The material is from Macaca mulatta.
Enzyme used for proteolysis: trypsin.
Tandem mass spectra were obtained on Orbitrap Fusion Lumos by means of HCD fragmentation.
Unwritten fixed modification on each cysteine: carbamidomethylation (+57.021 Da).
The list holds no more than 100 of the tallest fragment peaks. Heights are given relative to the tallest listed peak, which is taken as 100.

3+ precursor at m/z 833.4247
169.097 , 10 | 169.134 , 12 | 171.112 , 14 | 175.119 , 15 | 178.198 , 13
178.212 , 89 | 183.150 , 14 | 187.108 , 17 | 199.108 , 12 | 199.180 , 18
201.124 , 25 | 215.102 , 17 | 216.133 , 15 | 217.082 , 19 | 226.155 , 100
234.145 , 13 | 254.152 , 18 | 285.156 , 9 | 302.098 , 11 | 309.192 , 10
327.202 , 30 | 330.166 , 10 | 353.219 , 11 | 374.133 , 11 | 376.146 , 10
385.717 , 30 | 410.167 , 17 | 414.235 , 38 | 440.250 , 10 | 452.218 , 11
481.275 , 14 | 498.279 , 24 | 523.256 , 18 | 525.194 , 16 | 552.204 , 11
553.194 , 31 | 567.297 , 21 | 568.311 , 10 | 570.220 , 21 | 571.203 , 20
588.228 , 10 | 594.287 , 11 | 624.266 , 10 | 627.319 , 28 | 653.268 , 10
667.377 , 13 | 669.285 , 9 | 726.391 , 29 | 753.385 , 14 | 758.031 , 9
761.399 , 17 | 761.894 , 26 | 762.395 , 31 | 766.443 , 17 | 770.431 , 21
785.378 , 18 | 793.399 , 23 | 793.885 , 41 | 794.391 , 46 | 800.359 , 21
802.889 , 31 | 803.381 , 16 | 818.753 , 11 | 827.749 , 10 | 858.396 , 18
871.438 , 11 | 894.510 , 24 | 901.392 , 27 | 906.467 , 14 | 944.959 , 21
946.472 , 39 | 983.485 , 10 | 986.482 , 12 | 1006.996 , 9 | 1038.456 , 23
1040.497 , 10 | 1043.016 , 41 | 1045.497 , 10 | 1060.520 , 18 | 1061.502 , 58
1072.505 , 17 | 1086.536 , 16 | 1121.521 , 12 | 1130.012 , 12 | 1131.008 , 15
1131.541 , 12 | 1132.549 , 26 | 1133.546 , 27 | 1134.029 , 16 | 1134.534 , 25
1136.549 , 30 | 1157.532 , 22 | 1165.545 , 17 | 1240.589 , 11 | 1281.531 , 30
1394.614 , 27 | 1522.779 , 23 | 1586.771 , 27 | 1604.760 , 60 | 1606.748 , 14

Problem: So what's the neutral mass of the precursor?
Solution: 2497.252 Da, which is the difference m/z − 1.00728 multiplied by 3.

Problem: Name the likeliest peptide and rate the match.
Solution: TPKSPVGVQPILNEHTFCAGMSK (near certain, 99%)

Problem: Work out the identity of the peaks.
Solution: a2 = 171.112; b2 = 199.108; y2-H2O = 216.133; y2 = 234.145; int. PVG = 254.152; int. GVQ = 285.156; b3-H2O = 309.192; b3 = 327.202; int. PVGV = 353.219; b4 = 414.235; int. PVGVQ = 481.275; y6 = 653.268; b7 = 667.377; b8 = 766.443; y14-H2O++ = 793.885; y14-H2O++ isotope = 794.391; y14++ = 802.889; precursor-NH3+++ = 827.749; y15-NH3++ = 858.396; b9 = 894.510; y8 = 901.392; y17++ = 944.959; y9 = 1038.456; y19++ = 1043.016; y20++ = 1086.536; y11 = 1281.531; y12 = 1394.614; y14-H2O = 1586.771; y14 = 1604.760

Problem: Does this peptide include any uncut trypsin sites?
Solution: The peptide has 1, after K3.

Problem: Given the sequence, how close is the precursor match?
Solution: Using the theoretical m/z of 833.4225, one obtains an error of +2.6 ppm.